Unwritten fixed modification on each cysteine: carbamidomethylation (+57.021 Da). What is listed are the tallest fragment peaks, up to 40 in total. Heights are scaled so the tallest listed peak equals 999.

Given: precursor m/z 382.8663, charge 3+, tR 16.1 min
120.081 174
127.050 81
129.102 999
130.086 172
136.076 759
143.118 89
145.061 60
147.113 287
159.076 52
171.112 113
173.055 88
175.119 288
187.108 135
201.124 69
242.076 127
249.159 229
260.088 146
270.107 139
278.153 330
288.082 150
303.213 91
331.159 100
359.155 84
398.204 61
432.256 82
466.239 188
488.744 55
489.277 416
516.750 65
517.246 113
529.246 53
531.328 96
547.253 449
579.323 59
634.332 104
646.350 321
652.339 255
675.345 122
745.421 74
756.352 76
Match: LGSDVKPGDMK [99%]
Modified residues: none
Molecular formula: C48H83N13O17S
Calculated monoisotopic mass: 1145.5751 Da
Mass error: +1.8 ppm
Bonds covered: 6 of 10
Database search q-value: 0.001
Order not shown by the fragments: S3-V5, P7-D9
Labelled peaks: 129.102 is y1-H2O; 130.086 is y1-NH3; 143.118 is a2; 147.113 is y1; 171.112 is b2; 242.076 is internal-GSD-H2O; 260.088 is internal-GSD; 270.107 is internal-PGD; 278.153 is y2; 359.155 is internal-GSDV; 398.204 is internal-KPGD; 488.744 is y9++; 517.246 is y10++; 529.246 is y5-H2O; 547.253 is y5; 675.345 is y6

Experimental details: The enzyme used for digestion was trypsin. Acquired on Q Exactive HF with HCD.